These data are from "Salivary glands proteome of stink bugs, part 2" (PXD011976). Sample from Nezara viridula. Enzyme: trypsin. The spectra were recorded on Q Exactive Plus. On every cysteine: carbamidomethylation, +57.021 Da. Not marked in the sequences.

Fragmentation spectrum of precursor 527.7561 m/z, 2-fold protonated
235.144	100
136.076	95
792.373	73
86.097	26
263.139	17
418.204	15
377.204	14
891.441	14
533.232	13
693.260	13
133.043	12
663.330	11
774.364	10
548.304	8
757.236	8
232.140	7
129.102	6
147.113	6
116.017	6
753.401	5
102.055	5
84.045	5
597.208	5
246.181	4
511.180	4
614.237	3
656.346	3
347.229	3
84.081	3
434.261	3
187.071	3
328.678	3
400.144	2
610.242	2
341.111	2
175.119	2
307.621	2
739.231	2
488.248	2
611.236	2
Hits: {"YVEDNSTVK": "almost certain"}
PTMs: none; Molecular formula: C45H71N11O18; Error: -0.2 ppm; Matched intensity: 70%; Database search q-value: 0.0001; Protein match: Dihydrolipoyllysine-residue succinyltransferase component of 2-oxoglutarate dehydrogenase complex, mitochondrial (NEZAVI_LOCUS3552, A0A9P0EA78); Location: 137-145; Organism: Nezara viridula; Order not shown by the fragments: none
Peak assignments: {"84.05": "immonium E-18", "84.08": "immonium K-17", "102.06": "immonium E", "129.10": "y1-18", "136.08": "immonium Y", "147.11": "y1", "235.14": "a2", "246.18": "y2", "263.14": "b2", "347.23": "y3", "434.26": "y4", "548.30": "y5", "663.33": "y6", "774.36": "y7-18", "792.37": "y7", "891.44": "y8"}